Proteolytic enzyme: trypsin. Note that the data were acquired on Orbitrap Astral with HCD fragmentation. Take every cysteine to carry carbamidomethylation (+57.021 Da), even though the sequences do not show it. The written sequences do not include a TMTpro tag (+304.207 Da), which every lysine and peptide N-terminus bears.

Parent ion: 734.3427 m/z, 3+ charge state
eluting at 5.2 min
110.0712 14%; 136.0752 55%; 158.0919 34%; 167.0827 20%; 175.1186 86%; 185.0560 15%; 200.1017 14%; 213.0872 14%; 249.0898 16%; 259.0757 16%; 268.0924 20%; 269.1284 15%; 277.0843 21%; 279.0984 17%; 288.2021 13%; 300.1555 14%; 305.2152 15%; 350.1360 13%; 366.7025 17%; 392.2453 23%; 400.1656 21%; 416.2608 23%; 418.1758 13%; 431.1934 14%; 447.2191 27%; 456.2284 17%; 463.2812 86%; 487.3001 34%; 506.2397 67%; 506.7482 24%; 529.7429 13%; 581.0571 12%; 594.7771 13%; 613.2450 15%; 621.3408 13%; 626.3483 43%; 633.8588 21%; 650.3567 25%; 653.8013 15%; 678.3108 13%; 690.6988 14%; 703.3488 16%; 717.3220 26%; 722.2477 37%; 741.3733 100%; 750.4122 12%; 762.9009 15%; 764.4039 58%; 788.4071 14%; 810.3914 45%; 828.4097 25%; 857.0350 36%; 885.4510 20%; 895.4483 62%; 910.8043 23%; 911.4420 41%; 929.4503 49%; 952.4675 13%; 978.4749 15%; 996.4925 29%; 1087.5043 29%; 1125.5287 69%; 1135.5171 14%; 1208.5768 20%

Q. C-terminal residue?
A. R = arginine.

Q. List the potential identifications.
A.
- SAYDSTM[+15.9949]ETMNYAQIR: 99%

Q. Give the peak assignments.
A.
175.1186	y1
288.2021	y2
416.2608	y3
487.3001	y4
650.3567	y5
764.4039	y6
895.4483	y7
996.4925	y8
1125.5287	y9
392.2453	b1
463.2812	b2
626.3483	b3
741.3733	b4
828.4097	b5
929.4503	b6
158.0919	y1-NH3
978.4749	y8-H2O
1208.5768	y10-CH4SO
678.3108	y11-H2O^2
810.3914	b5-H2O
911.4420	b6-H2O
200.1017	internal AQ
249.0898	internal TM[+15.9949]
259.0757	internal M[+15.9949]E-H2O
277.0843	internal M[+15.9949]E
279.0984	internal YD
350.1360	internal AYD
136.0752	Y immonium
305.2152	intact tag